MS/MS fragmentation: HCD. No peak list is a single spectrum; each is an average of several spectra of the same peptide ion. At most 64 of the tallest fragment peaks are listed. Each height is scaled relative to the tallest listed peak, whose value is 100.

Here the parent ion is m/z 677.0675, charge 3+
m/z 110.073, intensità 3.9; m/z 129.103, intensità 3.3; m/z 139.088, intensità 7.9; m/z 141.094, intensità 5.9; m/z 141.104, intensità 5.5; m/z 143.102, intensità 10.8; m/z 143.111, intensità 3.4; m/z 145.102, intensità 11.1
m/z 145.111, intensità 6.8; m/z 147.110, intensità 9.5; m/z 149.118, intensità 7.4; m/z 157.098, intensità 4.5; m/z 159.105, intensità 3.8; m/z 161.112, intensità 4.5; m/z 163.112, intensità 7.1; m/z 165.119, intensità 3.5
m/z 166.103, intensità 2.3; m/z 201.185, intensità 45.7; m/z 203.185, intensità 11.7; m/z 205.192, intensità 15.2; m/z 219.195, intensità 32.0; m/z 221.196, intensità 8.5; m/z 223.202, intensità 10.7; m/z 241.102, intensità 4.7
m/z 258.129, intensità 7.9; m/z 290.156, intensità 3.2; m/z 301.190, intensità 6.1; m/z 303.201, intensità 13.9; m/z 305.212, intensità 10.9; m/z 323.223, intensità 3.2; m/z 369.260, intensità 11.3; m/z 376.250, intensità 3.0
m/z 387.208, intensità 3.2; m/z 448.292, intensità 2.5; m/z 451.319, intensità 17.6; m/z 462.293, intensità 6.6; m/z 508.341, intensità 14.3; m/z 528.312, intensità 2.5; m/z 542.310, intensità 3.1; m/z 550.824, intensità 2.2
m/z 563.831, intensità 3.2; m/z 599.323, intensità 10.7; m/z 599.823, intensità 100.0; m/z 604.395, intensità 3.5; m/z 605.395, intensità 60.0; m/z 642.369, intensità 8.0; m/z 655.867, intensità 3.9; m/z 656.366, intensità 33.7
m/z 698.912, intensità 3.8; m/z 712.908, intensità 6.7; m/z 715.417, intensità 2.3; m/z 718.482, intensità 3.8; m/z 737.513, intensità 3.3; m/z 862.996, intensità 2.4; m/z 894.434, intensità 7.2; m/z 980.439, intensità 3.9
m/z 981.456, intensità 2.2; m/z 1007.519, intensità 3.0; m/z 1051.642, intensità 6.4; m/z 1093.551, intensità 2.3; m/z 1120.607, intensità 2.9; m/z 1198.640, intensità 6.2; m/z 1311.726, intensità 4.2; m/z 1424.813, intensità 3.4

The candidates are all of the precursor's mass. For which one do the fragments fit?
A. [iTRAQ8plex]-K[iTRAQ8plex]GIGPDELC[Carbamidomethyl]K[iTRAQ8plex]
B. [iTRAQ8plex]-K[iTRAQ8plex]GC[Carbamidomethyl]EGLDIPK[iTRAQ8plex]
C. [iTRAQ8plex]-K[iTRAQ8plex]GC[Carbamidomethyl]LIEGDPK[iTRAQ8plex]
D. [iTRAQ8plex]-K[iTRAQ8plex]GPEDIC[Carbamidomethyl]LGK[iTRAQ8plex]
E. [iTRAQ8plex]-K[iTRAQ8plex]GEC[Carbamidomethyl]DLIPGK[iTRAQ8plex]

[iTRAQ8plex]-K[iTRAQ8plex]GEC[Carbamidomethyl]DLIPGK[iTRAQ8plex], labeled E. The matched b and y ions number 3 for A, 4 for B, 3 for C, 4 for D and 15 for E.

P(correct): 99%
Fragment matches: {"303.201": "y3²⁺", "305.212": "whole tag", "369.260": "b1²⁺", "451.319": "y1", "462.293": "b3²⁺", "508.341": "y2", "542.310": "b4²⁺", "599.823": "b5²⁺", "605.395": "y3", "656.366": "b6²⁺", "712.908": "b7²⁺", "718.482": "y4", "737.513": "b1", "1198.640": "b5", "1311.726": "b6", "1424.813": "b7"}